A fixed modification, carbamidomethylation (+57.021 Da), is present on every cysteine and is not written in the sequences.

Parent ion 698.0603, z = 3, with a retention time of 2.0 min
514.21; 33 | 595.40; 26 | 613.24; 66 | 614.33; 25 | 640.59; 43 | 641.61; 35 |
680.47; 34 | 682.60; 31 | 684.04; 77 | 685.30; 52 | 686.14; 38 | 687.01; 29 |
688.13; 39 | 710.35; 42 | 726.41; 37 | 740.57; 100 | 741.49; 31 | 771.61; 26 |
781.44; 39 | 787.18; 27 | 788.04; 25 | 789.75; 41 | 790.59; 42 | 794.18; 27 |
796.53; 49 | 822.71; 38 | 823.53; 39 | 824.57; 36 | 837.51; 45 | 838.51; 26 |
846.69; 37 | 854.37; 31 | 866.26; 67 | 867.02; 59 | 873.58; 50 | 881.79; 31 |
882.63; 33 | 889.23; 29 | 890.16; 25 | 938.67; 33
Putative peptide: DTIALVISTLNNPFFVSLK
Estimated confidence: confident
Alternatives: none in contention
Precursor error: -1.2 ppm; Cleavages seen: 8 of 18; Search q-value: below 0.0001; Observed mass: 2091.159 Da; Stretches of unproven order: D1-T2, I3-A4, T9-N12, P13-V16, S17-K19
Fragment assignments: 837.51 y7, 640.59 y11^2, 684.04 y12^2, 740.57 y13^2, 846.69 y15^2, 938.67 y17^2, 514.21 b5, 613.24 b6, 726.41 b7, 873.58 b16^2, 595.40 b6-H2O, 614.33 b6 13C, 838.51 y7 13C

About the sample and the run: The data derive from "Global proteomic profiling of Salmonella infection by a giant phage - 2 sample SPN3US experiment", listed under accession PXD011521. Cleavage enzyme: trypsin. Mass spectrometer: LTQ Orbitrap Velos. Fragment m/z values are accurate only to about 0.5.